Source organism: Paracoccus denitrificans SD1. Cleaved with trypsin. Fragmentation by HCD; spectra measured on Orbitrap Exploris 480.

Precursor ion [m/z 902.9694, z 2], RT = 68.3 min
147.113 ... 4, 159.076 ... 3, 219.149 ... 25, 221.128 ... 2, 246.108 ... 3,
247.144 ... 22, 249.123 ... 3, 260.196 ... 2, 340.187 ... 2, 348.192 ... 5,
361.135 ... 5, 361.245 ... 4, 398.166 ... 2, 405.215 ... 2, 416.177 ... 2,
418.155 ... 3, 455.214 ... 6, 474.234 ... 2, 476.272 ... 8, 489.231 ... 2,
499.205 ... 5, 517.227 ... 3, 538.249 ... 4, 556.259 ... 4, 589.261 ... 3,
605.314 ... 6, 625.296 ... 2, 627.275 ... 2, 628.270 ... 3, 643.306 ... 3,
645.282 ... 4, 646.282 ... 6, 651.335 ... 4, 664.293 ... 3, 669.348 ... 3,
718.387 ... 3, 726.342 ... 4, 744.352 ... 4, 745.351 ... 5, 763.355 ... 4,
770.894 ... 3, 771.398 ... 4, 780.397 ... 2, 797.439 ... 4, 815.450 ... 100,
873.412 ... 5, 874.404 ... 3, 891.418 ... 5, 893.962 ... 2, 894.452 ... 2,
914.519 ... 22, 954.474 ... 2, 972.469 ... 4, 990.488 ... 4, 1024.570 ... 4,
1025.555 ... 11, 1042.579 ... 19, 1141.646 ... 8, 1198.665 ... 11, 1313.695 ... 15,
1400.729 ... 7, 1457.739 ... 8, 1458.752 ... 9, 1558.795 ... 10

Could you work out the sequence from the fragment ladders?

The 2+ precursor ion, m/z 902.9694, has neutral mass 1803.924 Da.

y series (read from the C-terminus; start 19.018, water plus a proton):
y1 147.113: +128.095 = K
y2 260.196: +113.083 = L/I
y3 361.245: +101.049 = T
y4 476.272: +115.027 = D
y5 605.314: +129.042 = E
y7 815.450: +210.136 = a gap, perhaps L/I + P
y8 914.519: +99.069 = V
y9 1042.579: +128.060 = Q
y10 1141.646: +99.067 = V
y11 1198.665: +57.019 = G
y12 1313.695: +115.030 = D
y13 1400.729: +87.034 = S
y14 1457.739: +57.010 = G
y15 1558.795: +101.056 = T
Going from the last y ion to the whole peptide (MH+): 246.14 = a gap, perhaps F + V

The b ions, taken from the N-terminus, build up from a proton (1.007):
b2 247.144: +246.137 = a gap, perhaps F + V
b3 348.192: +101.048 = T
b4 405.215: +57.023 = G
b(n) 664.293: +259.078 = an unassigned stretch
b(n) 763.355: +99.062 = V
b(n) 891.418: +128.063 = Q
b(n) 990.488: +99.070 = V

Combined: [gap 246.137]TGSDGVQV[gap 210.136]EDTLK. These steps give only the mass of each gap. Each L may be isoleucine.

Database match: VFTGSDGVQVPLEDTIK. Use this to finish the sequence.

- VF: calculated 246.137, observed 246.137
- PL: calculated 210.137, observed 210.136
Calculated mass 1803.925 Da; observed 1803.924 Da.

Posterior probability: 99%
Fragment ions: 147.11 y1, 260.20 y2, 361.25 y3, 476.27 y4, 605.31 y5, 815.45 y7, 914.52 y8, 1042.58 y9, 1141.65 y10, 1198.67 y11, 1313.70 y12, 1400.73 y13, 1457.74 y14, 1558.80 y15, 247.14 b2, 348.19 b3, 405.22 b4, 664.29 b7, 763.36 b8, 891.42 b9, 990.49 b10, 797.44 y7-H2O, 1024.57 y9-H2O, 1025.56 y9-NH3, 770.89 y15-H2O++, 474.23 b5-H2O, 589.26 b6-H2O, 646.28 b7-H2O, 745.35 b8-H2O, 873.41 b9-H2O, 972.47 b10-H2O, 219.15 a2, 893.96 precursor-H2O++, 894.45 precursor-NH3++, 159.08 internal TG, 221.13 internal FT-CO, 246.11 internal TGS, 249.12 internal FT, 340.19 internal PLE, 361.14 internal TGSD, 455.21 internal PLED, 556.26 internal PLEDT, 669.35 internal PLEDTI, 771.40 y15-H2O++ isotope, 1458.75 y14 isotope